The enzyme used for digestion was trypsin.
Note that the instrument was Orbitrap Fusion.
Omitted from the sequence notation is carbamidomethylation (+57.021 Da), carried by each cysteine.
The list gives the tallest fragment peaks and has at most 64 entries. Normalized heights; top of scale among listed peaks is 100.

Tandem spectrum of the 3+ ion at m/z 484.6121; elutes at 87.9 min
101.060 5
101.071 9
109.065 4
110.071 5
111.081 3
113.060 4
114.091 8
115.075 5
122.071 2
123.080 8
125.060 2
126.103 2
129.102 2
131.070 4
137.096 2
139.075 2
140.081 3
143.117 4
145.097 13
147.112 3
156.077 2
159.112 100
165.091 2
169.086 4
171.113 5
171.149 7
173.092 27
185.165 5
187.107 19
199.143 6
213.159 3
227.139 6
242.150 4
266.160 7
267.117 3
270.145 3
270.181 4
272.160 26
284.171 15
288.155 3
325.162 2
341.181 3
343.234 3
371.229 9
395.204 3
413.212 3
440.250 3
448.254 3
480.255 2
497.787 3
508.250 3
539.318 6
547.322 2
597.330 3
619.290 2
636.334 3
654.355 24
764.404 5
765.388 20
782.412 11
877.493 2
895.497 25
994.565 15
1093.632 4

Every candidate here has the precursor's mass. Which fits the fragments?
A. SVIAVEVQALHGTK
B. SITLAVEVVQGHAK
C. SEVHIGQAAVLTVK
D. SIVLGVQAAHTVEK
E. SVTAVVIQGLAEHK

E, sequence SVTAVVIQGLAEHK. Matched b and y ions: 3 for A, 1 for B, 1 for C, 1 for D and 14 for E.

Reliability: firm, 99%
Assignments: imm(Q) at 101.071, imm(H) at 110.071, y1-H2O at 129.102, int(AV-CO) at 143.117, int(TA-CO) at 145.097, y1 at 147.112, a2 at 159.112, int(AV) at 171.113, int(VV-CO) at 171.149, int(TA) at 173.092, int(VI-CO) at 185.165, b2 at 187.107, int(VV) at 199.143, int(VI) at 213.159, int(IQ) at 242.150, y2-H2O at 266.160, b3-H2O at 270.145, int(AVV) at 270.181, int(VTA) at 272.160, y2 at 284.171, b3 at 288.155, b4-H2O at 341.181, int(VTAV) at 371.229, y3-H2O at 395.204, y3 at 413.212, b5-H2O at 440.250, y8++ at 448.254, y9++ at 497.787, b6-H2O at 539.318, y10++ at 547.322, y5 at 597.330, y6 at 654.355, y7-H2O at 764.404, y7-NH3 at 765.388, y7 at 782.412, y8-H2O at 877.493, y8 at 895.497, y9 at 994.565, y10 at 1093.632